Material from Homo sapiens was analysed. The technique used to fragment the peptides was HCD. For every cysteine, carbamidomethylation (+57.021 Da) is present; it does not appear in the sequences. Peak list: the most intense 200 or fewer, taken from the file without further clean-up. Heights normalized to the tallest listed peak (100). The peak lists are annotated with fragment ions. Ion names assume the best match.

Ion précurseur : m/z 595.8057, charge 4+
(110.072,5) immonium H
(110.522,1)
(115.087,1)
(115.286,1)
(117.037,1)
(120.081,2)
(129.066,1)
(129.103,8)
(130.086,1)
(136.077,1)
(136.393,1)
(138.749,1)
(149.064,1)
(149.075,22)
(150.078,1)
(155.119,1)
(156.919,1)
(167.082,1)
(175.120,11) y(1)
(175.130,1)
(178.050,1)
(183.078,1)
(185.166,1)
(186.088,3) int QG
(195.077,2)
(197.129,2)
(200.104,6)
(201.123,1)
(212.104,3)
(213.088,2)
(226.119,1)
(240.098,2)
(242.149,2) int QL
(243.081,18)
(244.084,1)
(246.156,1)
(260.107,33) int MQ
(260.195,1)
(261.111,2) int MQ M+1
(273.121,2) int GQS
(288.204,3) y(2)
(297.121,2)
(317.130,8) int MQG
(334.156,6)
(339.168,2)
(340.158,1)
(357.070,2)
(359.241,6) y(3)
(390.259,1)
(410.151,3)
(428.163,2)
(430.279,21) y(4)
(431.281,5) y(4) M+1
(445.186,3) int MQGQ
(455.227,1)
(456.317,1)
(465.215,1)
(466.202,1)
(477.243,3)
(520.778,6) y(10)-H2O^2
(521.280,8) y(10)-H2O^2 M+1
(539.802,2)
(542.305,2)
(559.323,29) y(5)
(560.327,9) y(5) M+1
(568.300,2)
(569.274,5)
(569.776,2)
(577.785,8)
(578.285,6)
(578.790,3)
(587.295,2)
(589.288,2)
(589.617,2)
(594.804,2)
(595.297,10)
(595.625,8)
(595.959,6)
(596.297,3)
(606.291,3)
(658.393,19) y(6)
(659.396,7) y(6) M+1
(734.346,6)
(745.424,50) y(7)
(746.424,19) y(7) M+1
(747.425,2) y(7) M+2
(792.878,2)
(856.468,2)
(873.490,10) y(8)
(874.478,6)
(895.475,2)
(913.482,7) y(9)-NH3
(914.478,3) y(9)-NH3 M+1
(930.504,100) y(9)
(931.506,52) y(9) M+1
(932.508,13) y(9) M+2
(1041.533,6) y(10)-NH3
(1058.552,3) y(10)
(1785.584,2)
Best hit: QHSVQVDQLRMQGQSVEAALR, 0.90
Chemical formula: C98H166N34O33S; Precursor mass error: -5.9 ppm; Intensity explained: 69%; From protein: NF-kappa-B essential modulator (IKBKG, Q9Y6K9); Taxon: Homo sapiens; Order not fixed by the main ion series: Q1-M11